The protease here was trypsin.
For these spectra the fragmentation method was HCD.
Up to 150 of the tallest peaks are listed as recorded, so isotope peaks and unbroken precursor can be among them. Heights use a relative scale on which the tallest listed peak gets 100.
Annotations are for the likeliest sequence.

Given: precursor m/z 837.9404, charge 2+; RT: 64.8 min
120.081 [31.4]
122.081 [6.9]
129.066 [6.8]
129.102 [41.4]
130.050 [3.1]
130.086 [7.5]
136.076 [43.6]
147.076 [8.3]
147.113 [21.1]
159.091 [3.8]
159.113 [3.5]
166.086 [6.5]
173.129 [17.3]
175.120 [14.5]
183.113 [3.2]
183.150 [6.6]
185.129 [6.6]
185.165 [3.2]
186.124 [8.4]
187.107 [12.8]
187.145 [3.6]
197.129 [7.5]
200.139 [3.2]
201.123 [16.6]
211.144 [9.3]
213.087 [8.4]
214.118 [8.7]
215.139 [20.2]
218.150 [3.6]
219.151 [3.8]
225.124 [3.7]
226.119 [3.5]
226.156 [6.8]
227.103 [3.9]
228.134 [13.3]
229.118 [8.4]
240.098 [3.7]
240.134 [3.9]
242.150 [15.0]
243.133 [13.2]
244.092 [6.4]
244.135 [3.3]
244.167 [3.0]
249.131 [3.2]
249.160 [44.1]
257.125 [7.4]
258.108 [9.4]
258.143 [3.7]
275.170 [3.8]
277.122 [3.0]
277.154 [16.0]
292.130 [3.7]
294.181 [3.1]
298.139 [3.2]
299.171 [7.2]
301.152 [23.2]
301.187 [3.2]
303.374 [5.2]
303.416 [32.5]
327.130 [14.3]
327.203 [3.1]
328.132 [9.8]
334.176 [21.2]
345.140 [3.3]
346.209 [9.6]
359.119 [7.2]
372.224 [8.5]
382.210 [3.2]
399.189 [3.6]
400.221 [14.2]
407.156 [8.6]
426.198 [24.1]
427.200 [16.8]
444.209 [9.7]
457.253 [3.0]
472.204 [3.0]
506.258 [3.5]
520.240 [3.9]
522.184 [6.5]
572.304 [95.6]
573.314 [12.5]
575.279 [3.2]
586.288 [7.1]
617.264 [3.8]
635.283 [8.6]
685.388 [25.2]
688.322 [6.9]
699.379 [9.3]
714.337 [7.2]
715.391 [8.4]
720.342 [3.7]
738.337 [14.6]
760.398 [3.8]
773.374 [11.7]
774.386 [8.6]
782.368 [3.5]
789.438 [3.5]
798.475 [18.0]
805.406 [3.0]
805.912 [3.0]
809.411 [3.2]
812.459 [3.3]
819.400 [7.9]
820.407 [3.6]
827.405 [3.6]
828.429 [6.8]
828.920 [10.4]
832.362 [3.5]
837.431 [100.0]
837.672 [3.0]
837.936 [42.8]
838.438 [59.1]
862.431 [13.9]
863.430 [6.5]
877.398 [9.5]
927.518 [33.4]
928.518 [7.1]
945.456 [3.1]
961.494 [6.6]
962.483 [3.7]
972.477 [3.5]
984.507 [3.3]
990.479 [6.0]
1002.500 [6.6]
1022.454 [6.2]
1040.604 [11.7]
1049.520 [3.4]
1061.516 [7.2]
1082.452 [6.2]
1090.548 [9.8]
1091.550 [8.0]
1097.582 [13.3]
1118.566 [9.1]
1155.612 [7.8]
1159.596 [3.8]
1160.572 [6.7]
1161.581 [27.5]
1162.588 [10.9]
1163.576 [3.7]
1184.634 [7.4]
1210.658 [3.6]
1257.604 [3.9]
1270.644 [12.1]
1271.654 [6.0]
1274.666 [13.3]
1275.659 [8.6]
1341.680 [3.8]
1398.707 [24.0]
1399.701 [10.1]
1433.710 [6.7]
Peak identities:
y1-18 129.10
y1-17 130.09
imm(Y) 136.08
y1 147.11
internal GAD 244.09
a2 249.16
y2-17 258.14
y2 275.17
b2 277.15
internal YGA 292.13
internal PEA 298.14
b3 334.18
y3 346.21
internal GADD 359.12
internal YGAD 407.16
internal PEAQ 426.20
b5 520.24
y5 572.30
b6-18 617.26
y6 685.39
y7 798.48
prec-18(2+) 828.92
prec(2+) 837.94
prec(2+) isotope 838.44
b8 877.40
y8 927.52
y8 isotope 928.52
a9 962.48
b9-18 972.48
b9 990.48
y9 1040.60
y10 1155.61
y11 1270.64
y11 isotope 1271.65
y12 1341.68
y13 1398.71
y13 isotope 1399.70
Suggested sequence: IYGADDIELLPEAQK
Estimated probability: 90%
Alternatives: none
Molecular formula: C75H119N17O26
Calculated monoisotopic mass: 1673.8512 Da
Intensity explained: 41%
Backbone bonds with an ion: 12 of 14
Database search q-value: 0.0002
Observed mass: 1673.866 Da
Stretches of unproven order: I1-Y2, P11-E12